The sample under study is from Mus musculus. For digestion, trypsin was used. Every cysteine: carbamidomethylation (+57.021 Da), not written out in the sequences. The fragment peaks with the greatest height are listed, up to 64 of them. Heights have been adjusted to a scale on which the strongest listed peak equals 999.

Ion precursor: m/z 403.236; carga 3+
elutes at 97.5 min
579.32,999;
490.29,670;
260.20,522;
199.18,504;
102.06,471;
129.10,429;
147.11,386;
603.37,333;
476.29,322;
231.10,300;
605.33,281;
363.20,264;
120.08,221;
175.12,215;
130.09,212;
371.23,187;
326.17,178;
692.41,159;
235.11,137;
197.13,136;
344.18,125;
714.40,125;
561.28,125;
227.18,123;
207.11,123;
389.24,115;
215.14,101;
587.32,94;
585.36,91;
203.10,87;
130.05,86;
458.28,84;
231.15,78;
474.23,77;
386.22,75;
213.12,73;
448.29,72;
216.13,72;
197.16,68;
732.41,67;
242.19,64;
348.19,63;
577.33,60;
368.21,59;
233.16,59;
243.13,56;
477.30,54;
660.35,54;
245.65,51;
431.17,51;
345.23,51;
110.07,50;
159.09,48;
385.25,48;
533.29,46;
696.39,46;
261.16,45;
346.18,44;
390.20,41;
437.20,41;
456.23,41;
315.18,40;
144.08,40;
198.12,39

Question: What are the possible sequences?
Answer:
1) KSFLELTELK [firm]

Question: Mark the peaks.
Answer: y1 (147.11); y2 (260.20); y3 (389.24); y4 (490.29); y4^2 (245.65); y5 (603.37); y6 (732.41); b2 (216.13); b3 (363.20); b4 (476.29); b5 (605.33); y1-18 (129.10); y1-17 (130.09); y2-18 (242.19); y3-18 (371.23); y5-18 (585.36); y6-18 (714.40); b2-18 (198.12); b3-17 (346.18); b4-18 (458.28); b5-18 (587.32); a4 (448.29); a5 (577.33); internal LT-18 (197.13); internal TE-28 (203.10); internal SF-28 (207.11); internal LT (215.14); internal TE (231.10); internal FL-28 (233.16); internal SF (235.11); internal LE (243.13); internal FL (261.16); internal ELT-18 (326.17); internal ELT (344.18); internal SFL (348.19); internal FLE (390.20); E immonium (102.06); F immonium (120.08)

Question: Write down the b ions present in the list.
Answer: b2, b3, b4 and b5.

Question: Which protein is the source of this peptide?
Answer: V-type proton ATPase 116 kDa subunit a 4 (Atp6v0a4, Q920R6), residues 119 to 128.

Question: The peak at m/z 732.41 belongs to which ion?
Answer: m/z 732.41 is assigned as y6, that is, the last 6 residues (ELTELK), charge 1+.